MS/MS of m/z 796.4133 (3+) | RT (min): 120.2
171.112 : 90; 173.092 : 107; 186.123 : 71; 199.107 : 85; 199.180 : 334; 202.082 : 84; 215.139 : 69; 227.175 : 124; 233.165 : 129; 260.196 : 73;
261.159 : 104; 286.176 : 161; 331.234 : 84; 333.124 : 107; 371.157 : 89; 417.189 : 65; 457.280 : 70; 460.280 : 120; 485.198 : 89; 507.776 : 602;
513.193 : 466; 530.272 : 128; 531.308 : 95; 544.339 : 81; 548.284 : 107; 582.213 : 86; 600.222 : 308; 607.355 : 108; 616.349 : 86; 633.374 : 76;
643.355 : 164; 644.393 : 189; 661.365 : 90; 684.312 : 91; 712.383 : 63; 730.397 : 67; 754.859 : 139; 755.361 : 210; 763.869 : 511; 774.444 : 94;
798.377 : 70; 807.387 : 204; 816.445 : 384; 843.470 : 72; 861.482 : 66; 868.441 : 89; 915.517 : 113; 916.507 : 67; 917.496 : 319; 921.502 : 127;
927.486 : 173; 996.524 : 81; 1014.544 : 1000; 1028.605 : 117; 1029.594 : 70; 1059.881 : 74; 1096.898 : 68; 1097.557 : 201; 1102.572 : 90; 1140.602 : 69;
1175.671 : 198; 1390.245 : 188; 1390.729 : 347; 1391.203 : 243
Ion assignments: 1014.544: y10; 507.776: y10 2+; 763.869: y16 2+; 513.193: int(PN[Deamidated]GGGE); 816.445: y8; 199.180: int(LL-CO); 917.496: y9; 755.361: y16-NH3 2+; 807.387: y17 2+; 644.393: y6; 643.355: b5-H2O; 754.859: y16-H2O 2+; 233.165: a2; 530.272: b4-H2O; 227.175: int(LL); 460.280: y4; 548.284: b4; 261.159: b2; 531.308: y5; 774.444: b6; 661.365: b5; 171.112: int(PT-CO); 371.157: int(PTGD); 199.107: int(PT); 331.234: y3; 996.524: y10-H2O; 633.374: a5; 260.196: y2; 843.470: b7-H2O; 798.377: y17-H2O 2+; 215.139: int(TL); 861.482: b7
Matches:
- LFWTLLSPN[Deamidated]GGGEPTGDLAEAIK - probable, 90%
Molecular formula: C109H167N25O35
Precursor mass error: +5.2 ppm
Explained intensity: 62%
Bonds covered: 13 of 22
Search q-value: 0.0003
Protein's organism: Bacillus atrophaeus
Neutral mass: 2386.218 Da
Order not shown by the fragments: L1-F2, W3-T4, P8-E13, G16-D17, I22-K23

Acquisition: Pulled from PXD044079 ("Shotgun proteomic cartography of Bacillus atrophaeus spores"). Sample origin: Bacillus atrophaeus ATCC 9372. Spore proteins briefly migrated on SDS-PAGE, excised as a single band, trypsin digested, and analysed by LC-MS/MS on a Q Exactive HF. The sample: strain: ATCC 9372; material: spores; extract: SDS-PAGE single band, trypsin digest. Protein cleavage by trypsin. The experiment used Q Exactive HF as its mass spectrometer.